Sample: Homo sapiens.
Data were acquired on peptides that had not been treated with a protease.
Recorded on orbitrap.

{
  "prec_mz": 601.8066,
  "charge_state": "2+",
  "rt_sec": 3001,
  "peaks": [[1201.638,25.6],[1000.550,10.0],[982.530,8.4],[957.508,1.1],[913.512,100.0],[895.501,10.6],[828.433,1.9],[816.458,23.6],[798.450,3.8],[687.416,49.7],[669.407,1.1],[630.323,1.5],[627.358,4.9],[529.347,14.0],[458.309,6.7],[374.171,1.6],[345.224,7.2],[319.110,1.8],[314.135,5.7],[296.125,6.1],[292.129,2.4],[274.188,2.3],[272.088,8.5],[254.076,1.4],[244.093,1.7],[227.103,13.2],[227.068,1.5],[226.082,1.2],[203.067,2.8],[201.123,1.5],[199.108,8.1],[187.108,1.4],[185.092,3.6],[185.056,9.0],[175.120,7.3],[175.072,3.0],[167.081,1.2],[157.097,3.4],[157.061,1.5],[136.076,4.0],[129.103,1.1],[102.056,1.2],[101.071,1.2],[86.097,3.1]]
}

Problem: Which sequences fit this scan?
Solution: DSSPESAALAVR
Estimated confidence: 99%

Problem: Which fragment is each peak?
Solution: 86.097 is imm(L/I), 102.056 is imm(E), 157.097 is int(SP-CO), 167.081 is int(SP-H2O), 175.072 is a2, 175.120 is y1, 185.056 is b2-H2O, 185.092 is int(SP), 199.108 is int(PE-CO), 203.067 is b2, 227.103 is int(PE), 272.088 is b3-H2O, 274.188 is y2, 296.125 is int(SPE-H2O), 314.135 is int(SPE), 345.224 is y3, 458.309 is y4, 529.347 is y5, 669.407 is y7-H2O, 687.416 is y7, 798.450 is y8-H2O, 816.458 is y8, 895.501 is y9-H2O, 913.512 is y9, 982.530 is y10-H2O, 1000.550 is y10

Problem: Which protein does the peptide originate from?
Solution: 1-acylglycerol-3-phosphate O-acyltransferase PNPLA3 (PNPLA3, Q9NST1), residues 284 to 295.

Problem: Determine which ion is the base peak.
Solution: The peak at m/z 913.512 belongs to y9, i.e. the last 9 residues (PESAALAVR), charge 1+.

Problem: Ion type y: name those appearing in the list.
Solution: y1, y2, y3, y4, y5, y7, y8, y9 and y10.

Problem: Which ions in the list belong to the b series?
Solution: b2.